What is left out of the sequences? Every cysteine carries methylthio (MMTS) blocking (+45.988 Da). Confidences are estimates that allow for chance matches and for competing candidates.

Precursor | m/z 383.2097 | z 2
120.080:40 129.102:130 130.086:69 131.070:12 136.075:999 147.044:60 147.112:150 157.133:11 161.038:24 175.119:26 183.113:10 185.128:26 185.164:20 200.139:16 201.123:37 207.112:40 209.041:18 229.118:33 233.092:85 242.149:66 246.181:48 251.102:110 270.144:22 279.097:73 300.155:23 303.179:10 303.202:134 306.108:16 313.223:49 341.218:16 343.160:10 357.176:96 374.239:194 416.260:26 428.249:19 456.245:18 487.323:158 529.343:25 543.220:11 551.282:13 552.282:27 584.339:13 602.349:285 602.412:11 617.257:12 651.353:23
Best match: YDIAGVK (prob. 99%)
Mods: none; Molecular formula: C35H56N8O11; Backbone bonds with an ion: 6 of 6; Measured neutral mass: 764.405 Da; Order not fixed by the main ion series: none
Marked peaks: y1-H2O = 129.102 | y1-NH3 = 130.086 | imm(Y) = 136.075 | y1 = 147.112 | internal IA-CO = 157.133 | internal IA = 185.128 | internal DI-CO = 201.123 | internal DI = 229.118 | internal IAG = 242.149 | y2 = 246.181 | a2 = 251.102 | b2 = 279.097 | internal DIA = 300.155 | y3 = 303.202 | internal IAGV = 341.218 | internal DIAG = 357.176 | y4 = 374.239 | y5 = 487.323 | y6-H2O = 584.339 | y6 = 602.349

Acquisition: organism=Marchantia polymorpha. Digestion of the proteins employed trypsin. Spectra were acquired by HCD fragmentation; the instrument was Orbitrap Exploris 480.